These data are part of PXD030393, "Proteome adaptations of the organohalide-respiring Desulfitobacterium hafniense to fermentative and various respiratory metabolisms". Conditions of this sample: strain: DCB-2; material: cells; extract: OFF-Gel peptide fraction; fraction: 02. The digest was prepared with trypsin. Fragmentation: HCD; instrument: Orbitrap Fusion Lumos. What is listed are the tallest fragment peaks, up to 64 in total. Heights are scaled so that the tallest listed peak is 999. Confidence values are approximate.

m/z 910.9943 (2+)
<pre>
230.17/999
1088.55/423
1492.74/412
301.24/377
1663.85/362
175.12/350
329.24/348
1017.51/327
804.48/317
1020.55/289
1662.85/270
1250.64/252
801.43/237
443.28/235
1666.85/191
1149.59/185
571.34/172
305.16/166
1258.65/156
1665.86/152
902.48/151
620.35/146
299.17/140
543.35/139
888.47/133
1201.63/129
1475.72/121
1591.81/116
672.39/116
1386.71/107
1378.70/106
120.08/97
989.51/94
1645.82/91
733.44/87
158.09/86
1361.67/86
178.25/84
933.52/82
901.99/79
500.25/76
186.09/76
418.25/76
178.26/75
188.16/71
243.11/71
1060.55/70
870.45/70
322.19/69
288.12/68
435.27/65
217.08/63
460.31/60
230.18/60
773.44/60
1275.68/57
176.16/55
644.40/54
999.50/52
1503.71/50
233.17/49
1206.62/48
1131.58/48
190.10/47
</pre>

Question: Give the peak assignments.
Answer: 120.08 [immonium F]; 158.09 [y(1)-NH3]; 175.12 [y(1)]; 186.09 [internal GQ]; 217.08 [internal ES]; 230.17 [whole tag]; 243.11 [internal NQ]; 288.12 [internal SEA]; 299.17 [internal LGQ]; 301.24 [a(1)]; 305.16 [y(2)-NH3]; 322.19 [y(2)]; 329.24 [b(1)]; 418.25 [y(3)-NH3]; 435.27 [y(3)]; 443.28 [b(2)]; 543.35 [a(3)]; 571.34 [b(3)]; 620.35 [y(5)]; 644.40 [a(4)]; 672.39 [b(4)]; 733.44 [y(6)]; 773.44 [a(5)]; 801.43 [b(5)]; 804.48 [y(7)]; 870.45 [b(6)-H2O]; 888.47 [b(6)]; 901.99 [p-H2O++]; 902.48 [p-NH3++]; 933.52 [y(8)]; 989.51 [a(7)]; 999.50 [b(7)-H2O]; 1017.51 [b(7)]; 1020.55 [y(9)]; 1060.55 [a(8)]; 1088.55 [b(8)]; 1131.58 [y(10)-H2O]; 1149.59 [y(10)]; 1201.63 [b(9)]; 1250.64 [y(11)]; 1258.65 [b(10)]; 1361.67 [y(12)-NH3]; 1378.70 [y(12)]; 1386.71 [b(11)]; 1475.72 [y(13)-NH3]; 1492.74 [y(13)]

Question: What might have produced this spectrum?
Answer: [TMT6plex]-VNQTESEALGQLFR
Assignment confidence: 0.99

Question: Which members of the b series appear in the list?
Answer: b1, b2, b3, b4, b5, b6, b7, b8, b9, b10 and b11.

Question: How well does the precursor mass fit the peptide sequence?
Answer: The error is +6.0 ppm relative to the theoretical m/z of 910.9888.

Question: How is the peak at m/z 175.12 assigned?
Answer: That's y(1) at m/z 175.12, in other words the last residue (R), charge 1+.

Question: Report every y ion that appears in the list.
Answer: y1, y2, y3, y5, y6, y7, y8, y9, y10, y11, y12 and y13.